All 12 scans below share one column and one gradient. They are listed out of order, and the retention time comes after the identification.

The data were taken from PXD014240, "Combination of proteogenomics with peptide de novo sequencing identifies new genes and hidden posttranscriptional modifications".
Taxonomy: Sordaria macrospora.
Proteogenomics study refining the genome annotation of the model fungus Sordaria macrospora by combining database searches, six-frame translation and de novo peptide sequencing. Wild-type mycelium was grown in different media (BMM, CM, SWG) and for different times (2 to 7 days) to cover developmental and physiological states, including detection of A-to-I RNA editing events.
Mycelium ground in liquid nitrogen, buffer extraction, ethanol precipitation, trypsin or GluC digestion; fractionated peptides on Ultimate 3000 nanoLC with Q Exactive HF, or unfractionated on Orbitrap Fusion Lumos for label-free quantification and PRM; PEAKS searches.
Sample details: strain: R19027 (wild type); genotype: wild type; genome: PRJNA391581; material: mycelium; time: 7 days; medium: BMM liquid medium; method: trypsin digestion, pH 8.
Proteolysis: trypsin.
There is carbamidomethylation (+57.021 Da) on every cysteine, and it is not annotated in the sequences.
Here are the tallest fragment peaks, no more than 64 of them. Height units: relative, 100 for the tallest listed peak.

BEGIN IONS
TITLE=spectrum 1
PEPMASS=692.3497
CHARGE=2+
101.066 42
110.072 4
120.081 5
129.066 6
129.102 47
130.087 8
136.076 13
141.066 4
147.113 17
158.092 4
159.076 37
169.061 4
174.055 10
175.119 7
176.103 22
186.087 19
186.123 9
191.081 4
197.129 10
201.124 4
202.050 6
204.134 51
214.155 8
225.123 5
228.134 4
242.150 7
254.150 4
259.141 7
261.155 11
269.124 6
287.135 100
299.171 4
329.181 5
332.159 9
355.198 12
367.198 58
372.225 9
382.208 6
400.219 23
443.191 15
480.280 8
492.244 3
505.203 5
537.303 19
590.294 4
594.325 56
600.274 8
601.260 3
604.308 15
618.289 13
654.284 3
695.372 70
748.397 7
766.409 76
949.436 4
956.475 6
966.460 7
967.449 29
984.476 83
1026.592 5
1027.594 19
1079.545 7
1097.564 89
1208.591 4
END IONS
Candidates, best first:
  TGQLW(diox)ATGGLYGK - 0.90
Ions assigned: 129.10 [y1-H2O] | 130.09 [y1-NH3] | 136.08 [Y immonium] | 141.07 [b2-H2O] | 147.11 [y1] | 158.09 [internal GQ-CO] | 159.08 [b2] | 186.09 [internal GQ] | 186.12 [y2-H2O] | 204.13 [y2] | 214.16 [internal QL-CO] | 228.13 [internal GGL] | 242.15 [internal QL] | 259.14 [a3] | 269.12 [b3-H2O] | 287.14 [b3] | 299.17 [internal GQL] | 329.18 [internal TGGL] | 332.16 [internal LW(diox)] | 367.20 [y3] | 372.23 [a4] | 382.21 [b4-H2O] | 400.22 [b4] | 480.28 [y4] | 537.30 [y5] | 590.29 [a5] | 594.33 [y6] | 600.27 [b5-H2O] | 601.26 [b5-NH3] | 604.31 [y11-H2O 2+] | 618.29 [b5] | 695.37 [y7] | 748.40 [y8-H2O] | 766.41 [y8] | 966.46 [y9-H2O] | 967.45 [y9-NH3] | 984.48 [y9] | 1079.55 [y10-H2O] | 1097.56 [y10] | 1208.59 [y11-NH3]
Eluted at 44.5 min

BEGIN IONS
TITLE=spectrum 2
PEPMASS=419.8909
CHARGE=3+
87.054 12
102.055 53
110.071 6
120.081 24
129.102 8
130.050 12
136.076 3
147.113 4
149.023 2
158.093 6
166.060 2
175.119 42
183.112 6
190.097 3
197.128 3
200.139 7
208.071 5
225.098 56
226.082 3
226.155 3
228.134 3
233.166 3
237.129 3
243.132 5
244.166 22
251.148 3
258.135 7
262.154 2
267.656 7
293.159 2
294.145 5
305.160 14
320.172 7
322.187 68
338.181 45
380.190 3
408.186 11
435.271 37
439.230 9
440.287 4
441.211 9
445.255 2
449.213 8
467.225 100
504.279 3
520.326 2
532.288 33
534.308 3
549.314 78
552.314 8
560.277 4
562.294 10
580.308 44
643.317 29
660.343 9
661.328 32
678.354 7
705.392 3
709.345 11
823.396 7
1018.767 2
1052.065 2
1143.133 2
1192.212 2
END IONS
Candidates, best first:
  SHLELENLFR - 0.99
Ions assigned: 87.05 [N immonium] | 102.06 [E immonium] | 110.07 [H immonium] | 120.08 [F immonium] | 158.09 [y1-NH3] | 175.12 [y1] | 200.14 [internal NL-CO] | 225.10 [b2] | 228.13 [internal NL] | 243.13 [internal LE] | 251.15 [internal HL] | 305.16 [y2-NH3] | 320.17 [b3-H2O] | 322.19 [y2] | 338.18 [b3] | 380.19 [internal HLE] | 435.27 [y3] | 439.23 [a4] | 449.21 [b4-H2O] | 467.23 [b4] | 532.29 [y4-NH3] | 549.31 [y4] | 552.31 [a5] | 562.29 [b5-H2O] | 580.31 [b5] | 660.34 [y5-H2O] | 661.33 [y5-NH3] | 678.35 [y5] | 709.35 [b6] | 823.40 [b7]
Eluted at 53.5 min

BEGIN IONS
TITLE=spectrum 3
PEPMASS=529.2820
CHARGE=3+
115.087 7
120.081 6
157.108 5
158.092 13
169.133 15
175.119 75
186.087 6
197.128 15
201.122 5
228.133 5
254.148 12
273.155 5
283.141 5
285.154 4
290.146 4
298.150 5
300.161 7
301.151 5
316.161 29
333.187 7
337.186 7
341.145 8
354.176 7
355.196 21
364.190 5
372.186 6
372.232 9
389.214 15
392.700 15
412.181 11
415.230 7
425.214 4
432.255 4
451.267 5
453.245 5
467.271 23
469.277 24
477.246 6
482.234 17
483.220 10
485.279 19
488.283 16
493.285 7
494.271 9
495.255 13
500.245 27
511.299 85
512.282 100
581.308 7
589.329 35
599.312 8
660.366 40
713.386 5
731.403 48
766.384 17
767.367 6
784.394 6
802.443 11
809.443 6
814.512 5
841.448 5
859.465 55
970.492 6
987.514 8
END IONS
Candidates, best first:
  QSAAAAVQGAAATVVDR - 0.99
Ions assigned: 157.11 [y1-H2O] | 158.09 [y1-NH3] | 175.12 [y1] | 186.09 [internal QG] | 201.12 [internal TV] | 228.13 [internal VQ] | 285.15 [internal VQG] | 290.15 [y2] | 301.15 [internal SAAA] | 341.15 [b4-NH3] | 372.19 [y3-NH3] | 389.21 [y3] | 412.18 [b5-NH3] | 482.23 [b6-H2O] | 483.22 [b6-NH3] | 488.28 [y4] | 500.25 [b6] | 581.31 [b7-H2O] | 589.33 [y5] | 599.31 [b7] | 660.37 [y6] | 731.40 [y7] | 766.38 [b9-H2O] | 767.37 [b9-NH3] | 784.39 [b9] | 802.44 [y8] | 841.45 [y9-H2O] | 859.47 [y9] | 970.49 [y10-NH3] | 987.51 [y10]
Eluted at 44.4 min

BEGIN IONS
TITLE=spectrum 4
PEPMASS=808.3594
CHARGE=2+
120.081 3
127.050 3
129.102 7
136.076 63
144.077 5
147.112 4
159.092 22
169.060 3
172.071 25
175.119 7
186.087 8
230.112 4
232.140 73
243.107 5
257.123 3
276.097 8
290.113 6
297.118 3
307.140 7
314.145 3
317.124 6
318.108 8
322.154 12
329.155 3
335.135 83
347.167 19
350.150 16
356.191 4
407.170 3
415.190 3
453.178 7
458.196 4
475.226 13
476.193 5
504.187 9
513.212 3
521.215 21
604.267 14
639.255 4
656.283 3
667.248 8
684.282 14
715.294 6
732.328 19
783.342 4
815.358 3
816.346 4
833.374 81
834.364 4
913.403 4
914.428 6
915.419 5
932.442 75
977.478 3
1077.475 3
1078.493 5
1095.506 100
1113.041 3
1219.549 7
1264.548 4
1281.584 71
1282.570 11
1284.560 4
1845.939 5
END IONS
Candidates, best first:
  NGYWYVTQEQN(deam)GR - 0.99
Ions assigned: 136.08 [Y immonium] | 144.08 [a2] | 159.09 [W immonium] | 172.07 [b2] | 175.12 [y1] | 230.11 [internal TQ] | 232.14 [y2] | 307.14 [a3] | 317.12 [b3-H2O] | 318.11 [b3-NH3] | 322.15 [internal YW-CO] | 329.16 [y3-H2O] | 335.14 [b3] | 347.17 [y3] | 350.15 [internal YW] | 407.17 [internal GYW] | 458.20 [y4-NH3] | 475.23 [y4] | 504.19 [b4-NH3] | 513.21 [internal YWY] | 521.22 [b4] | 604.27 [y5] | 656.28 [a5] | 667.25 [b5-NH3] | 684.28 [b5] | 715.29 [y6-NH3] | 732.33 [y6] | 783.34 [b6] | 815.36 [y7-H2O] | 816.35 [y7-NH3] | 833.37 [y7] | 914.43 [y8-H2O] | 915.42 [y8-NH3] | 932.44 [y8] | 1095.51 [y9] | 1264.55 [y10-NH3] | 1281.58 [y10]
Eluted at 43.8 min

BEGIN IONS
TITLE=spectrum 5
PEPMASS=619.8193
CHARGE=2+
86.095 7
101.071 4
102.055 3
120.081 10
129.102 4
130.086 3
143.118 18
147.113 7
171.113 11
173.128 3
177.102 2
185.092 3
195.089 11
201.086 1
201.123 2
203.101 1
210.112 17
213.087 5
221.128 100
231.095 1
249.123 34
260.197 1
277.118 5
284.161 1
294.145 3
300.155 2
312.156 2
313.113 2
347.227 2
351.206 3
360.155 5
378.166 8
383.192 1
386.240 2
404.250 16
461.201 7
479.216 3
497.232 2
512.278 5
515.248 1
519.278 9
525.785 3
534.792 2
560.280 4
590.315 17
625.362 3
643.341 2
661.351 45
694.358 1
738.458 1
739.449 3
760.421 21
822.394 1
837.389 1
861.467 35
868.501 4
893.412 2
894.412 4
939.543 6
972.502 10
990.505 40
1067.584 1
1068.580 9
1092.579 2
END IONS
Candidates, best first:
  TFETVAADGSIK - 0.99
Ions assigned: 86.10 [L/I immonium] | 102.06 [E immonium] | 120.08 [F immonium] | 129.10 [y1-H2O] | 130.09 [y1-NH3] | 143.12 [internal VA-CO] | 147.11 [y1] | 171.11 [internal VA] | 173.13 [internal TV-CO] | 201.12 [internal TV] | 203.10 [internal ET-CO] | 213.09 [internal ET-H2O] | 221.13 [a2] | 231.10 [internal ET] | 249.12 [b2] | 260.20 [y2] | 277.12 [internal FE] | 347.23 [y3] | 360.16 [b3-H2O] | 378.17 [b3] | 386.24 [y4-H2O] | 404.25 [y4] | 461.20 [b4-H2O] | 479.22 [b4] | 519.28 [y5] | 590.32 [y6] | 643.34 [y7-H2O] | 661.35 [y7] | 760.42 [y8] | 861.47 [y9] | 972.50 [y10-H2O] | 990.51 [y10]
Eluted at 34.3 min

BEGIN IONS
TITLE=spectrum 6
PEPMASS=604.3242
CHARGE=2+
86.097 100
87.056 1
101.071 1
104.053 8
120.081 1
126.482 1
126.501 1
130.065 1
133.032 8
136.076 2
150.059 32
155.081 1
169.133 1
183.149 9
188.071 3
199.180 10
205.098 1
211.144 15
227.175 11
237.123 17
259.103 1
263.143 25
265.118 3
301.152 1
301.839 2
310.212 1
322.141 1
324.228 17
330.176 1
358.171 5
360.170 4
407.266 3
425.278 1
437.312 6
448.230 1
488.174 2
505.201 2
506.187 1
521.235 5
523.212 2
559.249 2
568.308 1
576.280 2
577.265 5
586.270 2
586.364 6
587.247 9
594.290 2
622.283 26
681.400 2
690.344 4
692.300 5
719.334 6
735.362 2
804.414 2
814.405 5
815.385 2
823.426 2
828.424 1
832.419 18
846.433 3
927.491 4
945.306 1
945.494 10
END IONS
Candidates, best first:
  TYGSNVPILLM - 0.99
Ions assigned: 86.10 [L/I immonium] | 87.06 [N immonium] | 104.05 [M immonium] | 136.08 [Y immonium] | 150.06 [y1] | 183.15 [internal PI-CO] | 199.18 [internal IL-CO] | 211.14 [internal PI] | 227.18 [internal IL] | 237.12 [a2] | 259.10 [internal GSN] | 263.14 [y2] | 265.12 [b2] | 301.15 [internal SNV] | 310.21 [internal VPI] | 322.14 [b3] | 324.23 [internal PIL] | 358.17 [internal GSNV] | 437.31 [internal PILL] | 505.20 [b5-H2O] | 506.19 [b5-NH3] | 523.21 [b5] | 586.36 [y5] | 594.29 [a6] | 622.28 [b6] | 719.33 [b7] | 814.41 [b8-H2O] | 815.39 [b8-NH3] | 832.42 [b8] | 927.49 [b9-H2O] | 945.49 [b9]
Eluted at 90.9 min

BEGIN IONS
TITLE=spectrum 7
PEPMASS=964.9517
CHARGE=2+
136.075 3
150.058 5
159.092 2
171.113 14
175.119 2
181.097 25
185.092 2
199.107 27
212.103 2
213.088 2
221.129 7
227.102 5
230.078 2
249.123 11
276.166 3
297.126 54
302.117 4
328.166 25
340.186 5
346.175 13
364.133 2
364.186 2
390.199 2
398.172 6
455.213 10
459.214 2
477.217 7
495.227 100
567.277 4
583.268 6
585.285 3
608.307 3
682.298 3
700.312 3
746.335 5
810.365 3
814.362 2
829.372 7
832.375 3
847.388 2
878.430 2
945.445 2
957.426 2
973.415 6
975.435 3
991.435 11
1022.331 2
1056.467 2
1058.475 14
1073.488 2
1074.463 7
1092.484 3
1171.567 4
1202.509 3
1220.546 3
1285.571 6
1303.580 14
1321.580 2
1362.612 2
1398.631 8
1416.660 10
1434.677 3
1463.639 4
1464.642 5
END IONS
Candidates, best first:
  SGTPELDQYTQTIPTFM - 0.99
Ions assigned: 136.08 [Y immonium] | 150.06 [y1] | 171.11 [internal TP-CO] | 181.10 [internal TP-H2O] | 199.11 [internal TP] | 221.13 [internal TF-CO] | 227.10 [internal PE] | 249.12 [internal TF] | 297.13 [y2] | 328.17 [internal PTF-H2O] | 340.19 [internal PEL] | 346.18 [internal PTF] | 398.17 [y3] | 455.21 [internal PELD] | 477.22 [y4-H2O] | 495.23 [y4] | 567.28 [b6-H2O] | 583.27 [internal PELDQ] | 585.29 [b6] | 608.31 [y5] | 682.30 [b7-H2O] | 700.31 [b7] | 746.34 [internal PELDQY] | 810.37 [b8-H2O] | 973.42 [b9-H2O] | 991.44 [b9] | 1074.46 [b10-H2O] | 1092.48 [b10] | 1220.55 [b11] | 1303.58 [b12-H2O] | 1321.58 [b12] | 1416.66 [b13-H2O] | 1434.68 [b13]
Eluted at 93.1 min

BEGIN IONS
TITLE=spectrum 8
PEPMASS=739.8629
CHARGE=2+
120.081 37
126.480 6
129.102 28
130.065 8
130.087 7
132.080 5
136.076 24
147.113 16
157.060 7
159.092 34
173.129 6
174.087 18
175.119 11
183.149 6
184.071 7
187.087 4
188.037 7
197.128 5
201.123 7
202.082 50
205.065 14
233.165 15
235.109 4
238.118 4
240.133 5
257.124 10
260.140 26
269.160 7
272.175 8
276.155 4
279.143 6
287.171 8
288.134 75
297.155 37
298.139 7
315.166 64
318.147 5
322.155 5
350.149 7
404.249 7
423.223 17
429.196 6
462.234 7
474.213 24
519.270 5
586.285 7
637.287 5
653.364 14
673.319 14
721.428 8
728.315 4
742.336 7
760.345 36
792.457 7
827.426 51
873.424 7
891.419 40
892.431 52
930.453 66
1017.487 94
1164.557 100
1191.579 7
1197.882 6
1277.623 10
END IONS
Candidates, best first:
  NSLFSGLSSYFEK - 0.99
Ions assigned: 120.08 [F immonium] | 129.10 [y1-H2O] | 130.09 [y1-NH3] | 136.08 [Y immonium] | 147.11 [y1] | 173.13 [internal SL-CO] | 174.09 [a2] | 184.07 [b2-H2O] | 201.12 [internal SL] | 202.08 [b2] | 235.11 [internal FS] | 276.16 [y2] | 287.17 [a3] | 297.16 [b3-H2O] | 298.14 [b3-NH3] | 315.17 [b3] | 423.22 [y3] | 462.23 [b4] | 586.29 [y4] | 673.32 [y5] | 742.34 [y6-H2O] | 760.35 [y6] | 930.45 [y8] | 1017.49 [y9] | 1164.56 [y10]
Eluted at 76.5 min

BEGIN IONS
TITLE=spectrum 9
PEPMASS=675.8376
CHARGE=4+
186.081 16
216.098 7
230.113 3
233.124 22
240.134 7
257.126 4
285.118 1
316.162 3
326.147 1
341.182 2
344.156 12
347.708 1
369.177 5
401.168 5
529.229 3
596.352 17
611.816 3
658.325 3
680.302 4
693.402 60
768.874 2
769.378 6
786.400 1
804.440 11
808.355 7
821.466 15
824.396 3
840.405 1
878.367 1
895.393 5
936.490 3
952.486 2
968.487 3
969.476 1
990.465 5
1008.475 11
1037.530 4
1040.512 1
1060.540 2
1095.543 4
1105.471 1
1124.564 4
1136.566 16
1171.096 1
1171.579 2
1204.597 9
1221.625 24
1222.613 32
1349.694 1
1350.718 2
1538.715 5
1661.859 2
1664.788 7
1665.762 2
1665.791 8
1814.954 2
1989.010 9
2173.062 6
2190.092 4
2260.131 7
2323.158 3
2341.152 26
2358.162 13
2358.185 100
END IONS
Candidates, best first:
  SAGQPAAESSHQSLKPSTDQPPIRPN - 0.99
Ions assigned: 216.10 [b3] | 230.11 [y2] | 240.13 [internal PAA] | 257.13 [internal AGQ] | 316.16 [a4] | 326.15 [b4-H2O] | 344.16 [b4] | 369.18 [internal PAAE] | 401.17 [internal PSTD] | 529.23 [internal PSTDQ] | 596.35 [y5] | 693.40 [y6] | 786.40 [y22 3+] | 804.44 [y7-NH3] | 821.47 [y7] | 936.49 [y8] | 1037.53 [y9] | 1124.56 [y10] | 1204.60 [y11-NH3] | 1221.63 [y11] | 1814.95 [y16] | 1989.01 [y18] | 2260.13 [y21]
Eluted at 24.5 min

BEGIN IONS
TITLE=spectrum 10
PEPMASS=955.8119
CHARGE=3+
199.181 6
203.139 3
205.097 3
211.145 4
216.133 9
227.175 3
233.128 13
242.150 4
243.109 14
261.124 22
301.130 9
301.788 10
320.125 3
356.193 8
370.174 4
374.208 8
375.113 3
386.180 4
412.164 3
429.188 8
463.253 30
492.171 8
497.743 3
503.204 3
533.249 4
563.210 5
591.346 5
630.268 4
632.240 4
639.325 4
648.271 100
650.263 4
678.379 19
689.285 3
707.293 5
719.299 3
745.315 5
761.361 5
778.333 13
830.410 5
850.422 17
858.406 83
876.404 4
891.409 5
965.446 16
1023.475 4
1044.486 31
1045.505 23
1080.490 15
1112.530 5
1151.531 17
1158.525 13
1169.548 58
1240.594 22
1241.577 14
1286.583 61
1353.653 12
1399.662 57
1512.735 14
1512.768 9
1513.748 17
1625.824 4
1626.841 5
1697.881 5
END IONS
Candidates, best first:
  RNDFDPLWNQLLIAGFDGDSKPYLA - 0.99
Ions assigned: 199.18 [internal LL-CO] | 203.14 [y2] | 205.10 [internal GF] | 211.15 [internal PL] | 216.13 [internal SK] | 227.18 [internal LL] | 233.13 [internal PY-CO] | 242.15 [internal QL] | 243.11 [internal NQ] | 261.12 [internal PY] | 301.13 [internal WN] | 320.13 [internal GFD] | 356.19 [internal NQL] | 374.21 [internal PYL] | 375.11 [internal DGDS] | 386.18 [b3] | 429.19 [internal WNQ] | 463.25 [y4] | 492.17 [internal NDFD] | 533.25 [b4] | 591.35 [y5] | 630.27 [b5-H2O] | 639.33 [internal PLWNQ] | 648.27 [b5] | 678.38 [y6] | 745.32 [b6] | 830.41 [a7] | 850.42 [y8] | 858.41 [b7] | 965.45 [y9] | 1044.49 [b8] | 1112.53 [y10] | 1151.53 [y11-H2O] | 1158.53 [b9] | 1169.55 [y11] | 1240.59 [y12] | 1286.58 [b10] | 1353.65 [y13] | 1399.66 [b11] | 1512.77 [b12] | 1625.82 [b13] | 1626.84 [b13 isotope]
Eluted at 103.3 min

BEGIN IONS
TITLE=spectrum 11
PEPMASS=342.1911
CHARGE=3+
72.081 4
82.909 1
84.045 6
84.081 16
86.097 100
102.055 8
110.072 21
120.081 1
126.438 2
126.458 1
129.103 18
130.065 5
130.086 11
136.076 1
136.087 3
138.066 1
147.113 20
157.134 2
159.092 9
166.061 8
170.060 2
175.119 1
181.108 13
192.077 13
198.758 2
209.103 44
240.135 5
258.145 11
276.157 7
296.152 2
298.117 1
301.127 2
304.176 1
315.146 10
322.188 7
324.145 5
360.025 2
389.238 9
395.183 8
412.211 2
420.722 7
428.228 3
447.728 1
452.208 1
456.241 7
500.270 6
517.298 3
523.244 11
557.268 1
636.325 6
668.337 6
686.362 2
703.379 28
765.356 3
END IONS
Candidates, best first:
  LAHWQIQ(deam)K - 0.99
Ions assigned: 84.05 [Q-NH3 immonium] | 84.08 [K-NH3 immonium] | 86.10 [L/I immonium] | 110.07 [H immonium] | 129.10 [y1-H2O] | 130.09 [y1-NH3] | 147.11 [y1] | 157.13 [a2] | 159.09 [W immonium] | 181.11 [internal AH-CO] | 209.10 [internal AH] | 258.15 [y2-H2O] | 276.16 [y2] | 296.15 [internal HW-CO] | 304.18 [b3-H2O] | 315.15 [internal WQ] | 322.19 [b3] | 324.15 [internal HW] | 389.24 [y3] | 395.18 [internal AHW] | 412.21 [y6-NH3 2+] | 420.72 [y6 2+] | 428.23 [internal WQI] | 447.73 [y7-NH3 2+] | 452.21 [internal HWQ] | 456.24 [y7 2+] | 500.27 [y4-NH3] | 517.30 [y4] | 523.24 [internal AHWQ] | 557.27 [internal WQIQ(deam)] | 636.33 [b5] | 703.38 [y5]
Eluted at 18.4 min

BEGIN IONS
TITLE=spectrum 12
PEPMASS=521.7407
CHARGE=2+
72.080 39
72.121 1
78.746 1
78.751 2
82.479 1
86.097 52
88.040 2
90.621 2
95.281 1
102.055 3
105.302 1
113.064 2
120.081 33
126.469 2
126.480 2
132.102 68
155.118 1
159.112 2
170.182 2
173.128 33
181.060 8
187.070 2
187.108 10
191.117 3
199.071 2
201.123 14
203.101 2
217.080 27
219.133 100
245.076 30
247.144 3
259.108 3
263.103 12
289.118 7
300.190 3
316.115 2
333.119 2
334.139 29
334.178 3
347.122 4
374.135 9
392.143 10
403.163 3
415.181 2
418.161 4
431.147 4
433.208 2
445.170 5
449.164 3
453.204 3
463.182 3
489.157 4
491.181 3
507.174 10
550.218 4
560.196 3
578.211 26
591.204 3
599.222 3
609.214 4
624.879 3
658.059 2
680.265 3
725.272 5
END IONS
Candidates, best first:
  DEFDAFVSL - 0.99
Ions assigned: 72.08 [V immonium] | 86.10 [L/I immonium] | 88.04 [a1] | 102.06 [E immonium] | 120.08 [F immonium] | 132.10 [y1] | 159.11 [internal VS-CO] | 187.07 [internal DA] | 187.11 [internal VS] | 201.12 [y2-H2O] | 217.08 [a2] | 219.13 [y2] | 245.08 [b2] | 247.14 [internal FV] | 263.10 [internal FD] | 300.19 [y3-H2O] | 334.14 [internal FDA] | 334.18 [internal FVS] | 374.14 [b3-H2O] | 392.14 [b3] | 433.21 [internal DAFV] | 463.18 [internal EFDA] | 489.16 [b4-H2O] | 507.17 [b4] | 560.20 [b5-H2O] | 578.21 [b5] | 725.27 [b6]
Eluted at 99.1 min